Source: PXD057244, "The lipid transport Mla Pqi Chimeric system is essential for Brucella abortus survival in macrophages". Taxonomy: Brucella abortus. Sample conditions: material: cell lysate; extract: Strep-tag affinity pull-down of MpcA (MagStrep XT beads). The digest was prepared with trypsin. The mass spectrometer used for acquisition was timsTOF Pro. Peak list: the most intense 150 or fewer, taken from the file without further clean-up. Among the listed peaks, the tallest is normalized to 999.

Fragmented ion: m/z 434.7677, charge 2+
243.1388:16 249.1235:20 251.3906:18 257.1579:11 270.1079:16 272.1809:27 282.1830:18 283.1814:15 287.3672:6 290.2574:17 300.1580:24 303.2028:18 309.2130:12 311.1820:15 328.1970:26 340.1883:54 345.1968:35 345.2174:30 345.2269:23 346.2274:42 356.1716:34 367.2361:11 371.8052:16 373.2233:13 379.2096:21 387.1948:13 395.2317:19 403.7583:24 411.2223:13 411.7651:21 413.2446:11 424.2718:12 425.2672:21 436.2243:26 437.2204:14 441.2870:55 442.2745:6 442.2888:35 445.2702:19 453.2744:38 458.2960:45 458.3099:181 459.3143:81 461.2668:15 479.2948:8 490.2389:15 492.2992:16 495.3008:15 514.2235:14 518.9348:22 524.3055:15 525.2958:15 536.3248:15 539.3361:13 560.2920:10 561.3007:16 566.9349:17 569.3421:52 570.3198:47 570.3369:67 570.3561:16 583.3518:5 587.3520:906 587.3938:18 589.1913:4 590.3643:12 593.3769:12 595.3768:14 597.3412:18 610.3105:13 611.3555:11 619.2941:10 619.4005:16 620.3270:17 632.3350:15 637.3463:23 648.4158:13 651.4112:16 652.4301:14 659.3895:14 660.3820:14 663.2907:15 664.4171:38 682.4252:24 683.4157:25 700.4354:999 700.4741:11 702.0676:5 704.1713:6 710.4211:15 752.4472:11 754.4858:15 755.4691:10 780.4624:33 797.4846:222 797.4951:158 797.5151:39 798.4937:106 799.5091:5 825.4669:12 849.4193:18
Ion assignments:
m/z 345.23: y3
m/z 458.31: y4
m/z 587.35: y5
m/z 700.44: y6
m/z 797.48: y7
m/z 282.18: b3
m/z 411.22: b4
m/z 524.31: b5
m/z 328.20: y3-NH3
m/z 441.29: y4-NH3
m/z 569.34: y5-H2O
m/z 570.32: y5-NH3
m/z 682.43: y6-H2O
m/z 683.42: y6-NH3
m/z 780.46: y7-NH3
m/z 300.16: internal-ELG
m/z 340.19: internal-PLE
m/z 453.27: internal-PLEL
m/z 459.31: y4 13C
m/z 798.49: y7 13C
Candidate: APLELGLR
Posterior probability: 99%
Molecular formula: C39H69N11O11 | Theoretical neutral mass: 867.5178 Da | Share of listed intensity explained: 65% | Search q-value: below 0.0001 | Organism: Brucella abortus | Neutral mass: 867.521 Da